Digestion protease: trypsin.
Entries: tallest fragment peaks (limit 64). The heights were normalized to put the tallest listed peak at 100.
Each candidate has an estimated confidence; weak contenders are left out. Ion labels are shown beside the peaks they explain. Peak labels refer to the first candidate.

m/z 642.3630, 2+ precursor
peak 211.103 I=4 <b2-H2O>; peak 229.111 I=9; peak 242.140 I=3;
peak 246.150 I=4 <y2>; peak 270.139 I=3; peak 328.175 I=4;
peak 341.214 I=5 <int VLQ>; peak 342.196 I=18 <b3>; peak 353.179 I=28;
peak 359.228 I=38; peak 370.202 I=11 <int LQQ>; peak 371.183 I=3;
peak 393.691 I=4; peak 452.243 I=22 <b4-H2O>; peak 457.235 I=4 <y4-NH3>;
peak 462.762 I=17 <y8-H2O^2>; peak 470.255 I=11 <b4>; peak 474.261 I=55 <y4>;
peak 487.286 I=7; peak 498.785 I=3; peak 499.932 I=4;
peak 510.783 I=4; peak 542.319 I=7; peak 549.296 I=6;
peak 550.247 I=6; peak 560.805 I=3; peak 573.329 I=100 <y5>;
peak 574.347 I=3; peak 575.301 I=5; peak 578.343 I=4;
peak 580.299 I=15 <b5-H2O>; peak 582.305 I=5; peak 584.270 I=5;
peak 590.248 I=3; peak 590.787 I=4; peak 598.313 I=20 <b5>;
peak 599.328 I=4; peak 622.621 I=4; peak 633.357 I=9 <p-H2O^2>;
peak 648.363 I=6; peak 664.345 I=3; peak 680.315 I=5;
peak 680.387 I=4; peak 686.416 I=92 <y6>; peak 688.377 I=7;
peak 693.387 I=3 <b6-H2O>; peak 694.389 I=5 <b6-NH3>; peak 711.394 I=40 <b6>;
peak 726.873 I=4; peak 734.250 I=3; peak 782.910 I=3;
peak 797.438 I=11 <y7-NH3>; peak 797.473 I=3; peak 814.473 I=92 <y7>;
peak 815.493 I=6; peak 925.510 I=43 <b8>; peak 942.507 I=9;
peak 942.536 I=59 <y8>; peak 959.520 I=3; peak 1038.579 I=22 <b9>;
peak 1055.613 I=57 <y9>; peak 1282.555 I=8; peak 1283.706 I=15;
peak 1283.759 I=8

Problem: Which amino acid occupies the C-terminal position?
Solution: It is arginine (R).

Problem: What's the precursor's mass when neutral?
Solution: Take the m/z, subtract 1.00728, multiply what remains by 2, and you get 1282.711 Da.

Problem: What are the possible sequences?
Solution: EVLQQIVDIAR, probability 0.99

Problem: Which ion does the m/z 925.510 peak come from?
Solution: m/z 925.510: b8, the first 8 residues (EVLQQIVD), charge 1+.

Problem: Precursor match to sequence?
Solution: With a calculated m/z of 642.3695, the error comes to -10.2 ppm.

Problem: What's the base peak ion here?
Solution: m/z 573.329 is labelled y5, which refers to the last 5 residues (VDIAR), charge 1+.